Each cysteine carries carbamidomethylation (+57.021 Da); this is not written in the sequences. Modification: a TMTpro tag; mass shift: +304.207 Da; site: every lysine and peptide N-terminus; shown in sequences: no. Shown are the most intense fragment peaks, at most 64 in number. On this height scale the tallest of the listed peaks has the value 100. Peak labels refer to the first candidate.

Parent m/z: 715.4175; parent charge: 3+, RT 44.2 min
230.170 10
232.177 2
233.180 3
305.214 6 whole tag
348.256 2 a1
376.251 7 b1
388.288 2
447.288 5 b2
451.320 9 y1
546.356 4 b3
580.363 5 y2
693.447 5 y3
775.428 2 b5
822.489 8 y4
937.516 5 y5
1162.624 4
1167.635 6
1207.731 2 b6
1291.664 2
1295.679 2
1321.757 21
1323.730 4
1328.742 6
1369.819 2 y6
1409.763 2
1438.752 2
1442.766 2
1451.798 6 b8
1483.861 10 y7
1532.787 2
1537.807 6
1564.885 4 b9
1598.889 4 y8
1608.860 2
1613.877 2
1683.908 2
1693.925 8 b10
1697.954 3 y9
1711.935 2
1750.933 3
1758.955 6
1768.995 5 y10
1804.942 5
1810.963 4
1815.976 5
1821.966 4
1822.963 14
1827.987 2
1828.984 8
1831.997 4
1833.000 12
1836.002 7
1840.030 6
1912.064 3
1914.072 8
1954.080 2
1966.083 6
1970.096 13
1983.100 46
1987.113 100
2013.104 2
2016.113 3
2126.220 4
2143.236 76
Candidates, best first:
* AAVDNKDELEK, confident
PTMs: only the fixed ones
Calculated monoisotopic mass: 2143.2306 Da
Mass error: +0.0 ppm
Cleavages seen: 10 of 10
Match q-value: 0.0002
Protein match: Receptor-type tyrosine-protein phosphatase N2 (Ptprn2, Q63475)
Protein positions: 562-572
Protein's organism: Rattus norvegicus
Observed mass: 2143.231 Da
Residues whose order the peaks leave open: none

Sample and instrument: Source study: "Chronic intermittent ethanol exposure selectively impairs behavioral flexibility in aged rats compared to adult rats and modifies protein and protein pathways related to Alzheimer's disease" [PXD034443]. The sample is from Rattus norvegicus. Sample details: material: hippocampus; time: young adult (8 weeks old at start); tmt mix: ethanol gavage and water gavage rats; fraction: 22. The enzyme used for digestion was trypsin. Source instrument: Q Exactive HF.